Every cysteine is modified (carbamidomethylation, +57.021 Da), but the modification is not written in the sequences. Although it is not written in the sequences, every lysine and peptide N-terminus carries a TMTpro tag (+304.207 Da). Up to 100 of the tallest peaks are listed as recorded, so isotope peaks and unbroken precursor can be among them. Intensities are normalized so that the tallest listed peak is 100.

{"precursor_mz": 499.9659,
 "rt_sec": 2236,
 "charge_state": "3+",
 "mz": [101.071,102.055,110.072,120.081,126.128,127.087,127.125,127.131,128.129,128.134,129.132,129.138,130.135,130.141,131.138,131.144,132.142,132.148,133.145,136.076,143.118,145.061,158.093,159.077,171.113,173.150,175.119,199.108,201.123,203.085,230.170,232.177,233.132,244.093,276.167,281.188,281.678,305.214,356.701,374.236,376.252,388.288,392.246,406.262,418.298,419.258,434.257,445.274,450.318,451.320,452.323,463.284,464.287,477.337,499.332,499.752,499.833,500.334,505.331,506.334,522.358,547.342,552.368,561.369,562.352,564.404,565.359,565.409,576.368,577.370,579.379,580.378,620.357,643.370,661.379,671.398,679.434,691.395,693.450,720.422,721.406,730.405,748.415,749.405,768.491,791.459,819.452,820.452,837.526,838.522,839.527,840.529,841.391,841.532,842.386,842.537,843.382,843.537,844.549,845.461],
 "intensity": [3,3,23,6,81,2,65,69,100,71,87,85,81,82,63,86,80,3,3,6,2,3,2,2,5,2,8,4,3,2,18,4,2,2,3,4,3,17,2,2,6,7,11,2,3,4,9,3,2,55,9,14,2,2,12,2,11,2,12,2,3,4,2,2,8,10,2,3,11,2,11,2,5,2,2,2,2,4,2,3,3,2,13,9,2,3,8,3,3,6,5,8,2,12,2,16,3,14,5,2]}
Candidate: ASPTSADIK, 99%
Formula: C53[13C]14H114N12[15N]4O21
Monoisotopic mass: 1496.8696 Da
Precursor mass error: +4.2 ppm
Measured neutral mass: 1496.876 Da
Marked peaks: 451.320 y1 | 564.404 y2 | 679.434 y3 | 419.258 y5^2+ | 376.252 b1 | 463.284 b2 | 661.379 b4 | 748.415 b5 | 819.452 b6 | 445.274 b2-18 | 643.370 b4-18 | 730.405 b5-18 | 720.422 a5 | 791.459 a6 | 305.214 intact tag | 126.128 tag reporter | 127.125 tag reporter | 127.131 tag reporter | 128.129 tag reporter | 128.134 tag reporter | 129.132 tag reporter | 129.138 tag reporter | 130.135 tag reporter | 130.141 tag reporter | 131.138 tag reporter | 131.144 tag reporter | 132.142 tag reporter | 132.148 tag reporter | 133.145 tag reporter | 452.323 y1 isotope | 464.287 b2 isotope | 565.409 y2 isotope | 820.452 b6 isotope

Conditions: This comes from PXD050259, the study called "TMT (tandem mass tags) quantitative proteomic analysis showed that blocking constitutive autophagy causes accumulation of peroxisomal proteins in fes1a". This sample is of Arabidopsis thaliana origin. Sample details: material: seedlings; medium: MS solid medium. Digestion protease: trypsin. Instrument used: Q Exactive HF. Fragmentation used: HCD.